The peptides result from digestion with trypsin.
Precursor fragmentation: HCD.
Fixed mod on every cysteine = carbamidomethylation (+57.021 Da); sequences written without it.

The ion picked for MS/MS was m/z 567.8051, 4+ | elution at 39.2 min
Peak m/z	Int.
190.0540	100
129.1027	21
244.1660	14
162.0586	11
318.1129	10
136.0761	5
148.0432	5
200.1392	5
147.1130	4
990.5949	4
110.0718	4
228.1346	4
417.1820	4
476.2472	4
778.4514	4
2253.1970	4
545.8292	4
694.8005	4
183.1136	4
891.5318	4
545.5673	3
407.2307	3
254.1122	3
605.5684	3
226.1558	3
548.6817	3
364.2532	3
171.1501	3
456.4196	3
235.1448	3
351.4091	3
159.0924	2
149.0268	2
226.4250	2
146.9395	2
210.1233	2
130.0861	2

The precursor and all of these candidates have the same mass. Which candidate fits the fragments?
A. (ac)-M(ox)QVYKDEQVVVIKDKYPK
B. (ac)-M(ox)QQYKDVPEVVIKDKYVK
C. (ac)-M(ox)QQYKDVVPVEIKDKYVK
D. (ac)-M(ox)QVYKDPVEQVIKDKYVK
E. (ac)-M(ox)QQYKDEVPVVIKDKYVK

Result: A, (ac)-M(ox)QVYKDEQVVVIKDKYPK. Count the b and y ions that match: 9 for A, 3 for B, 3 for C, 4 for D and 3 for E.

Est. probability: 99%
Fragment matches: {"129.1027": "y1-18", "130.0861": "y1-17", "136.0761": "imm Y", "147.1130": "y1", "162.0586": "a1", "190.0540": "b1", "200.1392": "internal QV-28", "226.1558": "y2-18", "228.1346": "internal QV", "244.1660": "y2", "254.1122": "b2-64", "318.1129": "b2", "407.2307": "y3", "417.1820": "b3", "778.4514": "y6", "891.5318": "y7", "990.5949": "y8"}